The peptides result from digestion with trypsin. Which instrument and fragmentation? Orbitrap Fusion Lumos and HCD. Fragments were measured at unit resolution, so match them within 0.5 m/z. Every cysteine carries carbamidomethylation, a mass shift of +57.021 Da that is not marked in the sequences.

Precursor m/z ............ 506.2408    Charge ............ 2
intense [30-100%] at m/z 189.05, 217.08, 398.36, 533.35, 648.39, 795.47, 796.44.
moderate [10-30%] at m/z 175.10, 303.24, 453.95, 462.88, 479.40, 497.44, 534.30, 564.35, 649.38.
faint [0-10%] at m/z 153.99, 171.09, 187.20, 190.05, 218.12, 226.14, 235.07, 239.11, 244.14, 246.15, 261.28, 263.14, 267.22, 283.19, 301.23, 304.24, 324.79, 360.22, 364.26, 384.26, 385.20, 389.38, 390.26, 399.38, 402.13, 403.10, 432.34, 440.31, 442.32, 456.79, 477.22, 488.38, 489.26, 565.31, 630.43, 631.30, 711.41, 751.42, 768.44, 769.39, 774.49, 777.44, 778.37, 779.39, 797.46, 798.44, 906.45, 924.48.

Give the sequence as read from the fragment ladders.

The precursor at m/z 506.2408, charge 2+, has a neutral mass of 1010.467 Da.

y series, read from the C-terminus, starting from water plus a proton (19.018):
y1 175.10: +156.08 = R
y2 303.24: +128.14 = K/Q
y3 432.34: +129.10 = E
y4 533.35: +101.01 = T
y5 648.39: +115.04 = D
y6 795.47: +147.08 = F
y7 924.48: +129.01 = E
Last y ion to MH+: 86.99 = S

The b series goes from the N-terminus, and its starting value is a proton (1.007):
b2 217.08: +216.07 = a gap, perhaps D + T, or E + S
b3 364.26: +147.18 = F
b4 479.40: +115.14 = D

Matched to SEFDTEKR, 1010.467 Da calc. Note that the steps do not separate K from Q.

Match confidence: confident
Fragment annotation:
y6 795.47
y6++ 398.36
y5 648.39
y6 isotope 796.44
b2 217.08
a2 189.05
y4 533.35
y7-H2O++ 453.95
y2 303.24
y5 isotope 649.38
y4 isotope 534.30
precursor-H2O++ 497.44
y1 175.10
y7++ 462.88
b4 479.40
y6-H2O++ 389.38
y3 432.34
y6-H2O 777.44
y4++ 267.22
y5++ 324.79
b3 364.26
y7 924.48
y5-H2O 630.43
y7-H2O 906.45